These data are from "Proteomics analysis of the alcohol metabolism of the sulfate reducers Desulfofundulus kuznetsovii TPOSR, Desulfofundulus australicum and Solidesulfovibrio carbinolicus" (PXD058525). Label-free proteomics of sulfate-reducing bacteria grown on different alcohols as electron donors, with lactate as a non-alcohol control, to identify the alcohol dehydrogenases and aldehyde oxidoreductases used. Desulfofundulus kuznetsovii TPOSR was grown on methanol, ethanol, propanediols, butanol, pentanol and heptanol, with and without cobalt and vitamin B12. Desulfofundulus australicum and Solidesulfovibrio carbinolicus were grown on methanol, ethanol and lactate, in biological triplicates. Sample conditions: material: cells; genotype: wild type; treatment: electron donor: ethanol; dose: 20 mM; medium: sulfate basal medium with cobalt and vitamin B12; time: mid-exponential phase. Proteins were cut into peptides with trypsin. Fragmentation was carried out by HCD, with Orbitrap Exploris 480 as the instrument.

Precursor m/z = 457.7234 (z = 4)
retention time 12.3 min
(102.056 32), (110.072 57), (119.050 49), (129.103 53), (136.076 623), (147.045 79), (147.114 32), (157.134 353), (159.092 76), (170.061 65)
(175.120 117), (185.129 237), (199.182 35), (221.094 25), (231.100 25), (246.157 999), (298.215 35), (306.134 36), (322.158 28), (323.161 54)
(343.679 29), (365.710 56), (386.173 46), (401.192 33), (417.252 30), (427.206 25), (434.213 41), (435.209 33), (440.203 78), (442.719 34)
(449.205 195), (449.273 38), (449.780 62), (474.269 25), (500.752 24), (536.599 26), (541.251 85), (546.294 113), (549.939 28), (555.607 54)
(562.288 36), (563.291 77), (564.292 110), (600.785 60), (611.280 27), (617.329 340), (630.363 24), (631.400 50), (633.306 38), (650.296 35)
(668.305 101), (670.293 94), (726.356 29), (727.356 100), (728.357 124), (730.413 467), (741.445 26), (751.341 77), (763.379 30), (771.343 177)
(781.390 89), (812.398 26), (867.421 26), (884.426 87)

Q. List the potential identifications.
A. YGSGHTEVILTENHDR
Confidence in the match: 0.99
Also possible: nothing close

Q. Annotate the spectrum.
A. 136.08 is Imm-Y, 771.34 is y6, 175.12 is y1, 670.29 is y5, 884.43 is y7, 541.25 is y4, 110.07 is Imm-H, 555.61 is y15³⁺, 386.17 is y6²⁺, 442.72 is y7²⁺, 102.06 is Imm-E, 536.60 is y14³⁺, 427.21 is y3, 221.09 is b2

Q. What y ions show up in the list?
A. y1, y3, y4, y5, y6, y7, y14 and y15.

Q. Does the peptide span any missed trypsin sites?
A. No missed sites.

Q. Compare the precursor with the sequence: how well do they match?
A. Calculation gives m/z 457.7210, hence an error of +5.3 ppm.